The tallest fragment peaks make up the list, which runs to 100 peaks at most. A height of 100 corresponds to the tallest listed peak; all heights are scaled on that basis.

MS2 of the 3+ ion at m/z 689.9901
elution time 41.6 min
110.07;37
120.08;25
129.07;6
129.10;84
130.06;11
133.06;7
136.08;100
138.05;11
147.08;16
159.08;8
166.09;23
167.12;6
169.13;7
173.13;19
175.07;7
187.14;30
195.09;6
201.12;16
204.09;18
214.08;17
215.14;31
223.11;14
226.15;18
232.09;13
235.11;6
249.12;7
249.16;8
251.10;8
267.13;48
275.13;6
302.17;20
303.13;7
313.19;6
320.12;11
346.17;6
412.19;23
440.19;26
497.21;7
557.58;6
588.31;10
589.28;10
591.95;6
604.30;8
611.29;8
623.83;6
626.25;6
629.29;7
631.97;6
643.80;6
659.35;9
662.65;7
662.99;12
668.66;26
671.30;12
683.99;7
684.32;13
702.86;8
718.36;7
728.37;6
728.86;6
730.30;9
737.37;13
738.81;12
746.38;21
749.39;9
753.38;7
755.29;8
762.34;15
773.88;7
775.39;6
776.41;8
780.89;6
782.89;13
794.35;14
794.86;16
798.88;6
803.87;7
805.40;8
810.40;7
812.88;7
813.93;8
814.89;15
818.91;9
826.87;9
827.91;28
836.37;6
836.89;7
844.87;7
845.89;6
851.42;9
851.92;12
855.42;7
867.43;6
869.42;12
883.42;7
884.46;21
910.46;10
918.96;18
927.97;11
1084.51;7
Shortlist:
1. SSGAHGEEGSARM[Oxidation]WKTLTF - almost certain, 98%
PTMs: oxidation on M13
Formula: C88H134N26O30S
Calculated monoisotopic mass: 2066.9480 Da
Matched intensity: 33%
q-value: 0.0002
Protein match: Cytochrome c oxidase subunit 6A1, mitochondrial (COX6A1, P12074)
Protein positions: 25-43
Taxon: Homo sapiens
Neutral mass: 2066.948 Da
Matched peaks: y1 = 166.09 | y2 = 267.13 | y14²⁺ = 814.89 | y15²⁺ = 883.42 | y17³⁺ = 631.97 | b2 = 175.07 | b3 = 232.09 | b4 = 303.13 | b5 = 440.19 | b6 = 497.21 | b7 = 626.25 | b8 = 755.29 | b14²⁺ = 730.30 | b15²⁺ = 794.35 | b16²⁺ = 844.87 | y2-H2O = 249.12 | y14-CH4SO²⁺ = 782.89 | y15-CH4SO²⁺ = 851.42 | b3-H2O = 214.08 | a2 = 147.08 | a4 = 275.13 | a5 = 412.19 | p-CH4SO³⁺ = 668.66 | p-H2O³⁺ = 683.99 | imm. H = 110.07 | imm. F = 120.08 | p-H2O³⁺ isotope = 684.32 | b15²⁺ isotope = 794.86 | y15-CH4SO²⁺ isotope = 851.92

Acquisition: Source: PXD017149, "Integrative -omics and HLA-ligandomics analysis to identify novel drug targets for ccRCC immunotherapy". Source organism: Homo sapiens. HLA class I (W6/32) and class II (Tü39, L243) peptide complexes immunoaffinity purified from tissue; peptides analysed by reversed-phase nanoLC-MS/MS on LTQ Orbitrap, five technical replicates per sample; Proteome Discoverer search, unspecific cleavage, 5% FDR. Experimental condition: material: tumor tissue; clinical group: clear cell renal cell carcinoma; extract: HLA class II peptides (Tü39 and L243 immunoprecipitation). Digestion protocol: none (no protease). MS2 spectra: HCD, acquired on LTQ Orbitrap.